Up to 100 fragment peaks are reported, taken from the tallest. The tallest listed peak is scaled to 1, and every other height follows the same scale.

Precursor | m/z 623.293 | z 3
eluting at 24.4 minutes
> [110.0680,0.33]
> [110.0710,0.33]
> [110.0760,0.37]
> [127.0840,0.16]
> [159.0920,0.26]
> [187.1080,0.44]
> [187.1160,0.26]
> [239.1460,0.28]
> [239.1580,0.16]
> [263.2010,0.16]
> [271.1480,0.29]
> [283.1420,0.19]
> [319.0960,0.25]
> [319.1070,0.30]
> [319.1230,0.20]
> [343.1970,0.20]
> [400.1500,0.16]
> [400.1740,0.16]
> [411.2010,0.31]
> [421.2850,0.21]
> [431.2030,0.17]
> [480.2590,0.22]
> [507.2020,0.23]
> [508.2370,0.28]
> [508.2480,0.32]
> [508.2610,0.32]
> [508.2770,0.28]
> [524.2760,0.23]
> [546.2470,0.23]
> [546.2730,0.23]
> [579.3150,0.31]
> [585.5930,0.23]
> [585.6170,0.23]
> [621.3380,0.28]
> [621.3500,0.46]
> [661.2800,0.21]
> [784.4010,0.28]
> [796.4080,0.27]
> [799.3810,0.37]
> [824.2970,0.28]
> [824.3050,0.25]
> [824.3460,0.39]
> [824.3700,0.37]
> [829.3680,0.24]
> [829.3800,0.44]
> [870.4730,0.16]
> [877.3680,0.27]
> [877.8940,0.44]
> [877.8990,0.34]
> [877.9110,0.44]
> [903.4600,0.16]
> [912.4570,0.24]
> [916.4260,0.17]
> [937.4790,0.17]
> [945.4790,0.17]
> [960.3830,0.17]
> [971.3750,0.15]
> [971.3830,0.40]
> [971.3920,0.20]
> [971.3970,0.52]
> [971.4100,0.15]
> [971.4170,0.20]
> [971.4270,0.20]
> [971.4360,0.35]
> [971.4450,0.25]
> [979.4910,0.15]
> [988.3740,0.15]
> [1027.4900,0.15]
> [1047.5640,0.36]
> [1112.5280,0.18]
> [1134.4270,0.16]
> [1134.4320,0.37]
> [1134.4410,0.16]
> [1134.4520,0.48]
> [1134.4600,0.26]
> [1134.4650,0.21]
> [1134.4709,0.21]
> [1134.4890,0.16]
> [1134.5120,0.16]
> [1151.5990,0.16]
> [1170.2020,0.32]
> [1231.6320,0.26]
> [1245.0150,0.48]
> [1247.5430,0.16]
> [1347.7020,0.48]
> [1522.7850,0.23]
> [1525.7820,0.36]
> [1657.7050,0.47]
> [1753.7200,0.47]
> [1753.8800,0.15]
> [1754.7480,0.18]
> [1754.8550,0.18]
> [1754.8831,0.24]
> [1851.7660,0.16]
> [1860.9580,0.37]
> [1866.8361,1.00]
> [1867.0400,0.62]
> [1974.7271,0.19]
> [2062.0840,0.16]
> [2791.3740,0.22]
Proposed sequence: LPSSVHLYFYDDHFQ
Chance of being right: 0.90
Next best: none close
Molecular formula: C89H118N20O25
Calculated monoisotopic mass: 1866.8577 Da
Protein match: Xylosyltransferase 2 (XYLT2, Q9H1B5)
Species: Homo sapiens
Observed mass: 1866.857 Da
Stretches of unproven order: S3-H6, Y10-D12, H13-Q15
Fragment matches:
y8	1134.4520
y13	1657.7050
y14^2	877.8940
imm H	110.0710
b6	621.3380
y6	824.3050
y13^2	829.3680
y14^3	585.5930
y7	971.3920
y14	1754.7480
y3	431.2030
y9	1247.5430

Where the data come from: Sample organism: Homo sapiens. Sample details: run type: fraction series; strain: IHW09004; material: HLA-homozygous B lymphoblastoid cells; medium: RPMI with 15% fetal bovine serum and sodium pyruvate; extract: HLA-DQ-bound peptides (SPVL3 antibody affinity eluate); fraction: RP-HPLC fraction 23. Prep note: protease digestion skipped. The data come from TripleTOF 5600.